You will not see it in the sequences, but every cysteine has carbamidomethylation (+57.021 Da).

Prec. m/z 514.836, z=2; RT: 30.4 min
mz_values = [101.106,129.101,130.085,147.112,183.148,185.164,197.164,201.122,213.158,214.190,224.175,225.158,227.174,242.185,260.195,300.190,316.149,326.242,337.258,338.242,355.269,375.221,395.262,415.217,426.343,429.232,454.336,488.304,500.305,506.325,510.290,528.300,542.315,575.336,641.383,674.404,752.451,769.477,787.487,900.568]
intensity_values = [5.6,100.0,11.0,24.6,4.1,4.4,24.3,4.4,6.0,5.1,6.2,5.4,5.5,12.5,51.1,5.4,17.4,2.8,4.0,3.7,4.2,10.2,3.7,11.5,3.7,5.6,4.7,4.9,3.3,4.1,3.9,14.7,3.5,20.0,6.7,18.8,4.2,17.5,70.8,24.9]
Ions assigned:
y1+ +K	147.112
y2+ +I	260.195
y3+ +D	375.221
y4+ +L	488.304
y5+ +S	575.336
y6+ +V	674.404
y7+ +L	787.487
y8+ +I	900.568
b2+ +KI	242.185
b3+ +L	355.269
b4+ +V	454.336
b7+ +SLD	769.477
y1-H2O+	129.101
y1-NH3+	130.085
b2-H2O+	224.175
b2-NH3+	225.158
b3-H2O+	337.258
b3-NH3+	338.242
b7-NH3+	752.451
a1+	101.106
a2+	214.190
a4+	426.343
p-NH3++	506.325
internal LV-CO	185.164
internal SL	201.122
internal LV	213.158
internal IL	227.174
internal LVS	300.190
internal SLD	316.149
internal ILV	326.242
internal VSLD	415.217
internal SLDI	429.232
Proposed peptide: KILVSLDIK, 99%
Calculated monoisotopic mass: 1027.6641 Da; Bond coverage: 8 of 8; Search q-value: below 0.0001; Protein: Phenylalanine--tRNA ligase beta subunit (pheT, A5FFM8); Position in protein: 440-448; Observed mass: 1027.657 Da

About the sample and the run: The sample was prepared from Flavobacterium johnsoniae UW101. The sample: strain: UW101; material: soluble fraction; extract: SDS-PAGE gel bands, trypsin digest. The digesting enzyme was trypsin. The instrument was Orbitrap Fusion Lumos.